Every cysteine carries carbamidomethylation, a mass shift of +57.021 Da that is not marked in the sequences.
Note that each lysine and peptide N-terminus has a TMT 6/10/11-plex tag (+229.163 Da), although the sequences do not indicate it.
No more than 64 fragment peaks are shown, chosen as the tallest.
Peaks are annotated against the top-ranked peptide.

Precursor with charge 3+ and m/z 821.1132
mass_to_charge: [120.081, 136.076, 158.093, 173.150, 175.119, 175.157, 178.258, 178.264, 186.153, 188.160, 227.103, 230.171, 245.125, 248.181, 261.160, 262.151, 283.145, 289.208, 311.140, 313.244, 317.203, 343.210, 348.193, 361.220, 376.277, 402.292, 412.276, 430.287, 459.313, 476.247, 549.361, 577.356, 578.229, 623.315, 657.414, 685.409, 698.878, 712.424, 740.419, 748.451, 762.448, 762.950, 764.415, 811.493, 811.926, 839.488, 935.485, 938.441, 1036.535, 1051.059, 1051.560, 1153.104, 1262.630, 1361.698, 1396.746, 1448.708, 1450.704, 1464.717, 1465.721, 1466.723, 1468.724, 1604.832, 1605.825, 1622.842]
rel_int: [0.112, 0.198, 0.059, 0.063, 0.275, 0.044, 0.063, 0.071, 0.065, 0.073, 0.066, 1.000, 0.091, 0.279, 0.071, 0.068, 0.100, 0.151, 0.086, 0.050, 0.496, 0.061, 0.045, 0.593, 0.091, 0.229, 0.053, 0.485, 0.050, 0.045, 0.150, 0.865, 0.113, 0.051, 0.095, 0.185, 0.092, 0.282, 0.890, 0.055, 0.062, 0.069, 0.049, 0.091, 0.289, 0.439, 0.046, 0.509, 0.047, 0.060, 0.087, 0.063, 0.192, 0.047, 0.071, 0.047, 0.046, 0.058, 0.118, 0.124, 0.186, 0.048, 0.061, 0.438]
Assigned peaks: {"y(1) +R": 175.119, "y(2) +S": 262.151, "y(3) +V": 361.220, "y(4) +D": 476.247, "y(5) +F": 623.315, "y(8) +PSM": 938.441, "y(10) +TK": 1396.746, "y(10)^2+": 698.878, "y(12) +PE": 1622.842, "y(12)^2+": 811.926, "b(1) +S": 317.203, "b(2) +I": 430.287, "b(3) +F": 577.356, "b(4) +Y": 740.419, "b(5) +V": 839.488, "b(9)^2+": 762.448, "b(14)^2+": 1051.059, "y(1)-NH3": 158.093, "y(2)-NH3": 245.125, "y(3)-H2O": 343.210, "y(12)-H2O": 1604.832, "y(12)-NH3": 1605.825, "b(2)-H2O": 412.276, "a(1)": 289.208, "a(2)": 402.292, "a(3)": 549.361, "a(4)": 712.424, "a(5)": 811.493, "internal PE": 227.103, "internal IF": 261.160, "internal FY-CO": 283.145, "internal FY": 311.140, "internal TK": 459.313, "internal PSMFD": 578.229, "internal PETK": 685.409, "F immonium": 120.081, "Y immonium": 136.076, "whole tag": 230.171, "b(9)^2+ isotope": 762.950, "b(14)^2+ isotope": 1051.560}
Best hit: SIFYVPETKPSMFDVSR [very strong, 99%]
Elemental formula: C108[13C]8H179N23[15N]2O31S | Theoretical neutral mass: 2460.3129 Da | Matched intensity: 82% | Bonds covered: 12 of 16 | Observed mass: 2460.318 Da

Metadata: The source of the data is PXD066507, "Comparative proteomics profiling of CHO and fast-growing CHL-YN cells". Sample from Cricetulus griseus. Sample conditions: tmt channels: CHO-K1-IgG cells, CHL-YN-IgG cells, lung tissue (triplicates); fraction: 24. Protease used: trypsin. Spectra from Orbitrap Fusion Lumos, fragmentation method HCD.